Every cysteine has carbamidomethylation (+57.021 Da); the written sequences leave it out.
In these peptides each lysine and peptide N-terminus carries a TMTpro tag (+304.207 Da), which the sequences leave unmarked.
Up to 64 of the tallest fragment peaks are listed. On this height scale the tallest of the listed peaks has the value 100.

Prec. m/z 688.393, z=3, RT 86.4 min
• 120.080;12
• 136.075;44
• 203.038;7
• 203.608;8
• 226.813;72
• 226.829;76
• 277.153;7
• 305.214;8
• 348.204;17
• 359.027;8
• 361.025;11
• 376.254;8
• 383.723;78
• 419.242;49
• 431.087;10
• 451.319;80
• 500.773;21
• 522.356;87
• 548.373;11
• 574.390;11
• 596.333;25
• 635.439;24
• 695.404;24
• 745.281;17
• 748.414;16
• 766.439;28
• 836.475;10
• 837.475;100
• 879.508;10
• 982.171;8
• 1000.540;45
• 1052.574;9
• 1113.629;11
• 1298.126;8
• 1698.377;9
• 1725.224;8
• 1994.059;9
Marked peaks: imm. Y (136.075); int(YL) (277.153); cleaved tag (305.214); y1 (451.319); y2 (522.356); b2 (596.333); y3 (635.439); b3 (695.404); b4 (766.439); b5 (837.475); y5 (879.508); b6 (1000.540); b7 (1113.629)
Putative IDs: {"YQVAAYLADEIAK": "confident"}
Mods: only the fixed ones; Monoisotopic mass: 2062.1596 Da; Intensity explained: 50%; Backbone bonds with an ion: 10 of 12; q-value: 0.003; Precursor neutral mass: 2062.157 Da; Residues the ladder does not order: Y1-Q2, D9-E10

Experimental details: Proteolysis was carried out with trypsin. Note that the instrument was Orbitrap Fusion Lumos.